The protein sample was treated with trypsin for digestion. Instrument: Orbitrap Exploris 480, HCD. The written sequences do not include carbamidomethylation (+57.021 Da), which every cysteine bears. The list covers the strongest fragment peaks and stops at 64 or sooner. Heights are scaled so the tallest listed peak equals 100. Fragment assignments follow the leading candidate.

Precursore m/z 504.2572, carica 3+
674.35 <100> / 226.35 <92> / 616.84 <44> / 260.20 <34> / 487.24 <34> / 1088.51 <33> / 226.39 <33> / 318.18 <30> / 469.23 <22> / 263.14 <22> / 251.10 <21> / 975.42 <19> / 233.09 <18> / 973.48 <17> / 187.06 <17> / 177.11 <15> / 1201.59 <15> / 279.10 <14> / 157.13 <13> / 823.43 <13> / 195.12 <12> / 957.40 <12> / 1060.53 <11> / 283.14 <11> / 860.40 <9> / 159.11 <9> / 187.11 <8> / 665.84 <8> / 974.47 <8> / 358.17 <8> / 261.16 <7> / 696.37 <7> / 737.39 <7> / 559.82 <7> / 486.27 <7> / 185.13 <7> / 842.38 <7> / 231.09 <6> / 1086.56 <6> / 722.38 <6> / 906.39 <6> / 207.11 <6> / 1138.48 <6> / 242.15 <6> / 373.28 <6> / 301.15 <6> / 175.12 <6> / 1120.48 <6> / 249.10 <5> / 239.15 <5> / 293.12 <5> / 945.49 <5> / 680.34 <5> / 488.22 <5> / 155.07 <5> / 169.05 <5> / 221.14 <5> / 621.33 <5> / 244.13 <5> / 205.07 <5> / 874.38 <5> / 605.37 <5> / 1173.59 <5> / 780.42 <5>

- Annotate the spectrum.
  260.20 y2 +IK
373.28 y3 +I
605.37 y5 +MT
559.82 y9(2+)
616.84 y10(2+) +N
674.35 y11(2+) +D
279.10 b2 +YD
906.39 b7
1138.48 b9 +MT
665.84 y11-17(2+)
488.22 b4-18
1120.48 b9-18
251.10 a2

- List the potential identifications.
  YDNLRDEMTIIK
Confidence: firm, 99%